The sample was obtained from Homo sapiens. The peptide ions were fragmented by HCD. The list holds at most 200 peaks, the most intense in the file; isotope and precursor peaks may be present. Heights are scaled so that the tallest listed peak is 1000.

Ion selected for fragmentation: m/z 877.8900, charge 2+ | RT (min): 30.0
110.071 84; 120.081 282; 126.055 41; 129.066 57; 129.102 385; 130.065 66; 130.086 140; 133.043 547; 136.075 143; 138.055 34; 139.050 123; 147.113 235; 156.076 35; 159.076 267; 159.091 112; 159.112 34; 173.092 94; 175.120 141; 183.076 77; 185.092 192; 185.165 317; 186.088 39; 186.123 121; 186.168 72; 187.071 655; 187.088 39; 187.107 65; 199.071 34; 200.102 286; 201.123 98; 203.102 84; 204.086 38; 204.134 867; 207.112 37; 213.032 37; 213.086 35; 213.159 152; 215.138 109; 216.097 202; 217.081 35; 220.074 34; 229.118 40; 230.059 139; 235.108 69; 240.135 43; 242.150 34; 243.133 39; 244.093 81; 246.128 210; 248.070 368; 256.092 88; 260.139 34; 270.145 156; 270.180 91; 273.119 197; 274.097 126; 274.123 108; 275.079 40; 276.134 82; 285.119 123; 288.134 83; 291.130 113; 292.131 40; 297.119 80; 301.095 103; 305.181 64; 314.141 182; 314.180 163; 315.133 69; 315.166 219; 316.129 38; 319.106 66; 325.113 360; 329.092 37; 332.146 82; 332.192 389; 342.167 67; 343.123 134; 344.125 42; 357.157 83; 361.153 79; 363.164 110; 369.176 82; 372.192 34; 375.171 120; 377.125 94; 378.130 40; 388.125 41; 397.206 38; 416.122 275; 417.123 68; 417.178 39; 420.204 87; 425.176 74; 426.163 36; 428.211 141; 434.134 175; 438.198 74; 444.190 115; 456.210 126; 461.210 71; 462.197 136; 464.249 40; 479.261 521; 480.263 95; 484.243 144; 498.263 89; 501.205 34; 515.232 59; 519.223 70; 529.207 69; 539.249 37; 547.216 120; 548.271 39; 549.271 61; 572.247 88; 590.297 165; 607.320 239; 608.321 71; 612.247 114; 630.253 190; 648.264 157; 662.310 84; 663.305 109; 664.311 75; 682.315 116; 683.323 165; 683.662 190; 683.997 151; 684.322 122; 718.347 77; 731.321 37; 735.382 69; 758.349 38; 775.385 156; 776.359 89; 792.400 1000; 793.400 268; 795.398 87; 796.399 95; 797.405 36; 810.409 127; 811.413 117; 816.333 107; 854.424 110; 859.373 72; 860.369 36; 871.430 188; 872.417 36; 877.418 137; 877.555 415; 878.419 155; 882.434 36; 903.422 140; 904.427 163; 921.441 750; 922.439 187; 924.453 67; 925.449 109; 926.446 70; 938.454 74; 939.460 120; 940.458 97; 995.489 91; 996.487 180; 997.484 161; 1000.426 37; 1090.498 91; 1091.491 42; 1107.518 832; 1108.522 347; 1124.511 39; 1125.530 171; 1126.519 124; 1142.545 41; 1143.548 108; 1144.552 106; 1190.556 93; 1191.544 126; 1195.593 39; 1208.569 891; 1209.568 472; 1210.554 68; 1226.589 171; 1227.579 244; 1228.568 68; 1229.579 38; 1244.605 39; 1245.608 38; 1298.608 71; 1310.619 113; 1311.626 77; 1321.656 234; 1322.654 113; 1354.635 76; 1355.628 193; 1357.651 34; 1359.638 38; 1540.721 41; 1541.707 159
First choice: DASC(cam)LTWEGQQFQGK (secure, 99%)
Modified residues: carbamidomethylation on C4 | Molecular formula: C75H111N21O26S | Theoretical neutral mass: 1753.7730 Da
Peak labels:
  792.400 y7
  1208.569 y10
  204.134 y2
  1107.518 y9
  921.441 y8
  187.071 b2
  133.043 imm(C(cam))
  479.261 y4
  1209.568 y10 isotope
  332.192 y3
  129.102 y1-H2O
  248.070 int SC(cam)
  1108.522 y9 isotope
  120.081 imm(F)
  416.122 b4-H2O
  793.400 y7 isotope
  159.076 a2
  607.320 y5
  147.113 y1
  1321.656 y11
  315.166 y3-NH3
  246.128 int C(cam)L-CO
  630.253 b6-H2O
  922.439 y8 isotope
  434.134 b4
  590.297 y5-NH3
  314.180 y3-H2O
  648.264 b6
  130.086 y1-NH3
  230.059 int SC(cam)-H2O
  1191.544 y10-NH3
  186.123 y2-H2O
  375.171 int C(cam)LT
  547.216 b5
  1322.654 y11 isotope
  159.091 imm(W)
  215.138 int LT
  274.123 int C(cam)L
  816.333 b7-H2O
  301.095 int ASC(cam)-H2O
  480.263 y4 isotope
  1190.556 y10-H2O
  1090.498 y9-NH3
  256.092 b3-H2O
  288.134 int TW
  357.157 int C(cam)LT-H2O
  276.134 int QF
  361.153 int SC(cam)L
  718.347 y6-NH3
  608.321 y5 isotope
  519.223 a5
  735.382 y6
  529.207 b5-H2O
  417.123 b4-H2O isotope
  319.106 int ASC(cam)
  187.107 y2-NH3
  417.178 int TWE
  186.088 int GQ
  316.129 int WE
  260.139 int TW-CO
  501.205 int WEGQ
  220.074 int SC(cam)-CO
Likely also present: VLGEGATEAEISMTSTR (2+), giving y1 175.120, b2 213.159, b3 270.180, y4 464.249, y6 682.315, y7 795.398